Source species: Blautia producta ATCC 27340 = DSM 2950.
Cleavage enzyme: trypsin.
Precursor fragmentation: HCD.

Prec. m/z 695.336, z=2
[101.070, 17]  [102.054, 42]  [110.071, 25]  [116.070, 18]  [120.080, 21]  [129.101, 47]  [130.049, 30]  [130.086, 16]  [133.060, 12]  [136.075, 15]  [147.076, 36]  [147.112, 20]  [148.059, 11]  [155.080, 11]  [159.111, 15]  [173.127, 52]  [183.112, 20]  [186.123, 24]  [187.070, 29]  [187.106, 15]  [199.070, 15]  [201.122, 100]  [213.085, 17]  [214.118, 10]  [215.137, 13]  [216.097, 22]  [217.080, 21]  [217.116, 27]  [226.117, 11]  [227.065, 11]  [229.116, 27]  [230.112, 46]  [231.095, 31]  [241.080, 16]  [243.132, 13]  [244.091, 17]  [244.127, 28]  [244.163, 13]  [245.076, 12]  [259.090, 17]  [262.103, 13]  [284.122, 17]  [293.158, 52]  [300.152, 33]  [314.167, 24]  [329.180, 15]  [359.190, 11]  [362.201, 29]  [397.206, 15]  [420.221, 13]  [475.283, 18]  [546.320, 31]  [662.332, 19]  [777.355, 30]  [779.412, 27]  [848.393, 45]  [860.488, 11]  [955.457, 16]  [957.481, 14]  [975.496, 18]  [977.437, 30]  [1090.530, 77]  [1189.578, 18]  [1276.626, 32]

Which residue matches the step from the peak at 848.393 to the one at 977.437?
It works out to 129.044, which fits glutamate (E) (residue mass 129.043).

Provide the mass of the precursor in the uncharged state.
(m/z − 1.00728) × 2 = 1388.657 Da.

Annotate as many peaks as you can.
{"y1": 147.11, "y6": 662.33, "y7": 777.36, "y8": 848.39, "y9": 977.44, "y10": 1090.53, "b2": 187.07, "b3": 300.15, "y1-H2O": 129.10, "y1-NH3": 130.09, "y2-NH3": 201.12, "a1": 102.05, "internal-IEA": 314.17}

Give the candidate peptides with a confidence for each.
EGIIEADSLEDAK
Confidence: 90%
Likely co-fragmented peptide: ISVDDSNIALTNK, 2+, precursor 695.36. Ions: y3 362.20, y4 475.28, y5 546.32, y12 1276.63